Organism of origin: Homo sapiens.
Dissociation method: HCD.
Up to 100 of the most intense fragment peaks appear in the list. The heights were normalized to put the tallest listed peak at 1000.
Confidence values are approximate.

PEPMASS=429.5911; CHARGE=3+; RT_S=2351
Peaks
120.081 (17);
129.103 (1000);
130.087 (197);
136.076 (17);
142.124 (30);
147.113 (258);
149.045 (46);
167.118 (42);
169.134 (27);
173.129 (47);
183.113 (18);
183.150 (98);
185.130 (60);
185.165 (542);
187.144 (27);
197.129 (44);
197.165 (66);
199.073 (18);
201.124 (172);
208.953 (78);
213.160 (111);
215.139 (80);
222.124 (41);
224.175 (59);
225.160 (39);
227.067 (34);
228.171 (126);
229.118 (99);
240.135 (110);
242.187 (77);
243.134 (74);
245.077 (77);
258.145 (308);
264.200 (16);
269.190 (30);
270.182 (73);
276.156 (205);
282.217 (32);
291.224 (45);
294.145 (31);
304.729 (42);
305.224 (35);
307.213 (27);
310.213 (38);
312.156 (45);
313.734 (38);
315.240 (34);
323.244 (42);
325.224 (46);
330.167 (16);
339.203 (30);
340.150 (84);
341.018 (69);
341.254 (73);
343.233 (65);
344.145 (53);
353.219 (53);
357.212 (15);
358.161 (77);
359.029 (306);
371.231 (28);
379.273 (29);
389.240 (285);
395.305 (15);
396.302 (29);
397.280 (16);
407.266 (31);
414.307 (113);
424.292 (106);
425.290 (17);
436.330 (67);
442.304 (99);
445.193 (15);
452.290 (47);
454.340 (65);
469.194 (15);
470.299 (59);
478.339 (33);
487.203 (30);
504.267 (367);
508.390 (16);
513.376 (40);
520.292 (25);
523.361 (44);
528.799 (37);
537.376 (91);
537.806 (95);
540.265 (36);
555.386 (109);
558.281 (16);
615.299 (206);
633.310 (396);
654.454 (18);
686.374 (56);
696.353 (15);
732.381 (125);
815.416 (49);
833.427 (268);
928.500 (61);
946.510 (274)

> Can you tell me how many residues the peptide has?
Peptide length = 11 residues.

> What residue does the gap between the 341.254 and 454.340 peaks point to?
For a gap of 113.086, the match is leucine or isoleucine (L/I), with residue mass 113.084.

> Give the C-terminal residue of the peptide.
K, lysine.

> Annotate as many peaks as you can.
* 129.103 = y(1)-H2O
* 185.165 = a(2)
* 633.310 = y(5)
* 504.267 = y(4)
* 258.145 = y(2)-H2O
* 389.240 = y(3)
* 946.510 = y(8)
* 833.427 = y(7)
* 147.113 = y(1)
* 615.299 = y(5)-H2O
* 276.156 = y(2)
* 130.087 = y(1)-NH3
* 201.124 = int(TV)
* 732.381 = y(6)
* 213.160 = b(2)
* 555.386 = b(5)
* 442.304 = int(KLTV)
* 229.118 = int(VE)
* 537.806 = y(9)++
* 537.376 = b(5)-H2O
* 340.150 = int(EDL-H2O)
* 215.139 = int(LT)
* 358.161 = int(EDL)
* 245.077 = int(ED)
* 242.187 = int(LK)
* 243.134 = int(LE)
* 341.254 = b(3)
* 436.330 = b(4)-H2O
* 454.340 = b(4)
* 343.233 = int(KLT)
* 928.500 = y(8)-H2O
* 344.145 = int(VED)
* 815.416 = y(7)-H2O
* 173.129 = int(TV-CO)
* 325.224 = int(KLT-H2O)
* 312.156 = int(TVE-H2O)
* 197.129 = int(LT-H2O)
* 323.244 = b(3)-H2O
* 528.799 = y(9)-H2O++
* 227.067 = int(ED-H2O)
* 269.190 = b(5)-H2O++
* 487.203 = int(EDLE)
* 371.231 = y(3)-H2O
* 187.144 = int(LT-CO)
* 183.113 = int(TV-H2O)
* 654.454 = b(6)
* 330.167 = int(TVE)
* 445.193 = int(TVED)

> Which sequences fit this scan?
VLKLTVEDLEK (prob. 0.99)